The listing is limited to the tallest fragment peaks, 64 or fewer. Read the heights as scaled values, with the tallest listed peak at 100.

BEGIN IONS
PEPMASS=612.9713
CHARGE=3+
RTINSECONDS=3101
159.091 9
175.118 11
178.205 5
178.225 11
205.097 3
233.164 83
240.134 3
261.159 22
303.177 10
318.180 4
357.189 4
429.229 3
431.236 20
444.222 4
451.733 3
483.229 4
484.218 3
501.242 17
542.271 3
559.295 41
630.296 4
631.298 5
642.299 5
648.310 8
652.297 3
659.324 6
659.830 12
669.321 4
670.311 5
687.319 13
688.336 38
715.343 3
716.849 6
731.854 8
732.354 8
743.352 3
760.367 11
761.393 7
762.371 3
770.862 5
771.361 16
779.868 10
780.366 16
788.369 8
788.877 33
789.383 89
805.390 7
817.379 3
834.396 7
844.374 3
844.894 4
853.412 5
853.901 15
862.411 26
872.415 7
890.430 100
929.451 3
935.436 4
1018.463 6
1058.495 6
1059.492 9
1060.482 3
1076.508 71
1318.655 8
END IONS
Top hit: IFGSNK[+114.0429]WTTEQQQR
Posterior probability: 0.99
PTMs: a diglycine remnant of ubiquitin on K6
Elemental formula: C79H121N25O26
Calculated monoisotopic mass: 1835.8915 Da
Precursor error: +0.3 ppm
Bond coverage: 13 of 13
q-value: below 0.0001
From protein: ADP-ribosylation factor-like protein 6-interacting protein 1 (ARL6IP1, Q15041)
Residues: 91-104
Order taken from the database: none
Fragment assignments:
175.12: y1
303.18: y2
431.24: y3
559.30: y4
688.34: y5
789.38: y6
890.43: y7
1076.51: y8
1318.66: y9
659.83: y9^2
716.85: y10^2
760.37: y11^2
788.88: y12^2
862.41: y13^2
261.16: b2
318.18: b3
761.39: b6
542.27: y4-17
872.42: y7-18
1058.50: y8-18
1059.49: y8-17
779.87: y12-18^2
780.37: y12-17^2
853.41: y13-18^2
853.90: y13-17^2
501.24: b5-18
631.30: b10-17^2
233.16: a2
205.10: int(FG)
357.19: int(NK[+114.0429])
444.22: int(SNK[+114.0429])
630.30: int(SNK[+114.0429]W)
159.09: immonium W

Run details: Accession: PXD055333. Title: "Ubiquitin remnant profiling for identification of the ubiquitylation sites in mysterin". Biological source: Homo sapiens. The sample: strain: HEK293T; material: cells; genotype: mysterin wild type overexpression; extract: K-ε-GG ubiquitin remnant peptide enrichment. The peptides come from proteins digested with trypsin. Precursors were fragmented using HCD; instrument: Orbitrap Fusion Lumos.